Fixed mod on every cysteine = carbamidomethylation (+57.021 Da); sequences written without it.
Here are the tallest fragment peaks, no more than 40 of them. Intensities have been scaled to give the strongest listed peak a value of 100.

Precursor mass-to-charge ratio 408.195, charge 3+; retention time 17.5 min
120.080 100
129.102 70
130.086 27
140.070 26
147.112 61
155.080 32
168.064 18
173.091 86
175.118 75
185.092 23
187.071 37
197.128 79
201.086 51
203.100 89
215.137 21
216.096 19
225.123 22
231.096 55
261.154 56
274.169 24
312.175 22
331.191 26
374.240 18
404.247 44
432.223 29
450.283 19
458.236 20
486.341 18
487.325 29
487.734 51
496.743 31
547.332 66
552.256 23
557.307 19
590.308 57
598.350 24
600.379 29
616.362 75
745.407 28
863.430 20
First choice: TEESDNPFKR - near certain, 99%
Modified residues: none; Elemental formula: C51H79N15O20; Backbone bonds with an ion: 6 of 9; Neutral mass: 1221.563 Da
Fragment ions: immonium F at 120.080, y1 at 175.118, a2 at 203.100, b2 at 231.096, y4^2+ at 274.169, y5^2+ at 331.191, y7^2+ at 432.223, y3 at 450.283, y8-18^2+ at 487.734, y8^2+ at 496.743, y4 at 547.332, y9-18^2+ at 552.256, y7 at 863.430

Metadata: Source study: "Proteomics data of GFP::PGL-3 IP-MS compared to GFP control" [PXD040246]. Sample origin: Caenorhabditis elegans. Sample conditions: material: embryos; treatment: heat stress (26 °C); extract: GFP-Trap immunoprecipitation. Digested with trypsin. Instrument used: Orbitrap Exploris 480. Fragmentation used: HCD.